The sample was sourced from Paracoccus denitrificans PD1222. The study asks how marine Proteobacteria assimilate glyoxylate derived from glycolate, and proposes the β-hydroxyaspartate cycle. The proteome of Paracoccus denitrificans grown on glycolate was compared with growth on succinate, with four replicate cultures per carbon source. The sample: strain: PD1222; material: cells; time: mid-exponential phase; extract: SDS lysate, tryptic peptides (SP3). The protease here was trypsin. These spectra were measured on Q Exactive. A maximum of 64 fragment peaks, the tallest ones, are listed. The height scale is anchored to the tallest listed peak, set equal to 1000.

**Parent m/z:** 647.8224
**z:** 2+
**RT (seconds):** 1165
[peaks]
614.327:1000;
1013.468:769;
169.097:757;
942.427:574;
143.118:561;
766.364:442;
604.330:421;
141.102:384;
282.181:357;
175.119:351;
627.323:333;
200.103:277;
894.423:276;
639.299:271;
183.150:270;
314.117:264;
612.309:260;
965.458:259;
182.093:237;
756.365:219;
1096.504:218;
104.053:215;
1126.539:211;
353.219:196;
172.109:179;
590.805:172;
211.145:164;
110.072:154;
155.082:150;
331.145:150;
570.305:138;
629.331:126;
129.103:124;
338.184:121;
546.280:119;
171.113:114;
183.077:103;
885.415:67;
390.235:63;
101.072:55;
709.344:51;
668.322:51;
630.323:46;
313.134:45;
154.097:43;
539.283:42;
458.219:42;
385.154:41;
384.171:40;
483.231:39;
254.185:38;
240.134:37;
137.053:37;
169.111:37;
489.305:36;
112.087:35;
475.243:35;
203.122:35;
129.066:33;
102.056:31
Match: APIAGEEGPGPSGR
Probability correct: 0.99
Formula: C54H87N17O20
Cleavages seen: 9 of 13
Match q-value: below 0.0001
Source protein: Transcriptional regulator, LysR family (Pden_1173, A1B184)
Position in protein: 306-319
Labelled peaks: 175.119 (y1); 570.305 (y6); 627.323 (y7); 756.365 (y8); 885.415 (y9); 942.427 (y10); 1013.468 (y11); 1126.539 (y12); 612.309 (y13++); 169.097 (b2); 282.181 (b3); 353.219 (b4); 539.283 (b6); 668.322 (b7); 141.102 (a2); 254.185 (a3); 101.072 (AG-CO internal); 129.066 (AG internal); 155.082 (GP internal); 183.150 (PI-CO internal); 211.145 (PI internal); 102.056 (immonium E); 112.087 (immonium R-NH3)